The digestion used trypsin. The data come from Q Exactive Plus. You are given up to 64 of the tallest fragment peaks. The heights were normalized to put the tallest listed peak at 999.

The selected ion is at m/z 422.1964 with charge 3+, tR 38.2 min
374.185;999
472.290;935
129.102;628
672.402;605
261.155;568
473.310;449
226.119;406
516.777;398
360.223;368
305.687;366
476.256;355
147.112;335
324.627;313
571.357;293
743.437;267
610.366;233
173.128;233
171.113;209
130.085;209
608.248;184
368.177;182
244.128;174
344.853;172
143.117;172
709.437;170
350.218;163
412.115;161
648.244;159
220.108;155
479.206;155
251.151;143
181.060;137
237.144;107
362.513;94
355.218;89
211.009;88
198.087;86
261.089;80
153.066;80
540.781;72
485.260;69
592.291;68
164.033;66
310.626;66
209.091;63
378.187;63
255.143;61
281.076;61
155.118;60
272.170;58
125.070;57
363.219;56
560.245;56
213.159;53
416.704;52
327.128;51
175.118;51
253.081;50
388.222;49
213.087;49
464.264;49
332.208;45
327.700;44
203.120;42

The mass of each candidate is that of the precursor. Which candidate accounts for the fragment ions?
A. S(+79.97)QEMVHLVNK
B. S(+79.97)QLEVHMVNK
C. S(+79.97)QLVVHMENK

A (S(+79.97)QEMVHLVNK).

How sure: 0.99
Matched peaks: 129.102 [y1-H2O], 261.155 [y2], 473.310 [y4], 360.223 [y3], 305.687 [y5++], 476.256 [y8-H2O++], 147.112 [y1], 610.366 [y5], 130.085 [y1-NH3], 368.177 [int MVH], 244.128 [y2-NH3], 709.437 [y6], 350.218 [int VHL], 355.218 [y6++], 198.087 [b2-H3PO4], 540.781 [y9-NH3++], 485.260 [y8++], 327.128 [b3-H3PO4], 464.264 [int HLVN]